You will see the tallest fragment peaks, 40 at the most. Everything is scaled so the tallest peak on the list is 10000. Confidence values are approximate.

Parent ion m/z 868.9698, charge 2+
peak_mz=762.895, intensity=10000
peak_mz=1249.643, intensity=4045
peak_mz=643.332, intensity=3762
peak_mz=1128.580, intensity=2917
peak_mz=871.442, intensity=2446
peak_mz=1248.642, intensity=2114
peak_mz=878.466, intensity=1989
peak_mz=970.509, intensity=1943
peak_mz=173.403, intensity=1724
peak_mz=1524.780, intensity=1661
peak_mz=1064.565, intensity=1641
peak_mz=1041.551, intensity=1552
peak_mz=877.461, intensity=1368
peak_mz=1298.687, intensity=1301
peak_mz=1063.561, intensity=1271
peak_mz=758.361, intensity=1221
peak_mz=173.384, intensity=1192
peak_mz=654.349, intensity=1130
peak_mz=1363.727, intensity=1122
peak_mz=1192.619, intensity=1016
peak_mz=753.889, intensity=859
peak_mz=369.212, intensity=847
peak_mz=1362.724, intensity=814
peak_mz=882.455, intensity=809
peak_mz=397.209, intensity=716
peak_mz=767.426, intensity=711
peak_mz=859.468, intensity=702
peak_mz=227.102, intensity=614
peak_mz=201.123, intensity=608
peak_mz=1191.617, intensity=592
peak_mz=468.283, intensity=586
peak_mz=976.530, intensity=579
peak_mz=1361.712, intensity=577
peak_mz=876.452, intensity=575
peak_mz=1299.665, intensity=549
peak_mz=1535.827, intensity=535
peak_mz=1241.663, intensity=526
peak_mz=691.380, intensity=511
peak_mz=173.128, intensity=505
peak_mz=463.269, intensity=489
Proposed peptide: VIPEGLSAVIDPNAWR
Match confidence: 0.99
Competing matches: n/a
Modifications: none
Theoretical neutral mass: 1735.9257 Da
Explained intensity: 54%
Cleavages seen: 9 of 15
Protein match: Phosphoribosylformylglycinamidine cyclo-ligase (purM, A0A0D8FWI1)
Species: Ferrimicrobium acidiphilum
Precursor neutral mass: 1735.925 Da
Interpreted peaks:
peak_mz=762.895, intensity=10000, ion=y14 2+
peak_mz=1249.643, intensity=4045, ion=?
peak_mz=643.332, intensity=3762, ion=y5
peak_mz=1128.580, intensity=2917, ion=y10
peak_mz=871.442, intensity=2446, ion=y7
peak_mz=1248.642, intensity=2114, ion=?
peak_mz=878.466, intensity=1989, ion=?
peak_mz=970.509, intensity=1943, ion=y8
peak_mz=173.403, intensity=1724, ion=?
peak_mz=1524.780, intensity=1661, ion=y14
peak_mz=1064.565, intensity=1641, ion=?
peak_mz=1041.551, intensity=1552, ion=y9
peak_mz=877.461, intensity=1368, ion=?
peak_mz=1298.687, intensity=1301, ion=y12
peak_mz=1063.561, intensity=1271, ion=?
peak_mz=758.361, intensity=1221, ion=y6
peak_mz=173.384, intensity=1192, ion=?
peak_mz=654.349, intensity=1130, ion=?
peak_mz=1363.727, intensity=1122, ion=?
peak_mz=1192.619, intensity=1016, ion=?
peak_mz=753.889, intensity=859, ion=y14-H2O 2+
peak_mz=369.212, intensity=847, ion=?
peak_mz=1362.724, intensity=814, ion=?
peak_mz=882.455, intensity=809, ion=?
peak_mz=397.209, intensity=716, ion=internal IPEG
peak_mz=767.426, intensity=711, ion=b8
peak_mz=859.468, intensity=702, ion=?
peak_mz=227.102, intensity=614, ion=internal PE
peak_mz=201.123, intensity=608, ion=internal LS
peak_mz=1191.617, intensity=592, ion=?
peak_mz=468.283, intensity=586, ion=?
peak_mz=976.530, intensity=579, ion=?
peak_mz=1361.712, intensity=577, ion=?
peak_mz=876.452, intensity=575, ion=?
peak_mz=1299.665, intensity=549, ion=?
peak_mz=1535.827, intensity=535, ion=?
peak_mz=1241.663, intensity=526, ion=y11
peak_mz=691.380, intensity=511, ion=?
peak_mz=173.128, intensity=505, ion=internal LS-CO
peak_mz=463.269, intensity=489, ion=?

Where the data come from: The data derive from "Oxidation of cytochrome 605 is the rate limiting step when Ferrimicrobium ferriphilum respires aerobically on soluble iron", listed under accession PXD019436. The biological source of the sample is Ferrimicrobium acidiphilum DSM 19497. Recorded for this sample: run type: fraction series; strain: DSM 19497; material: cells; fraction: basic reverse phase fraction 03. The enzyme used for digestion was trypsin. Spectra were recorded on Orbitrap Fusion using HCD fragmentation.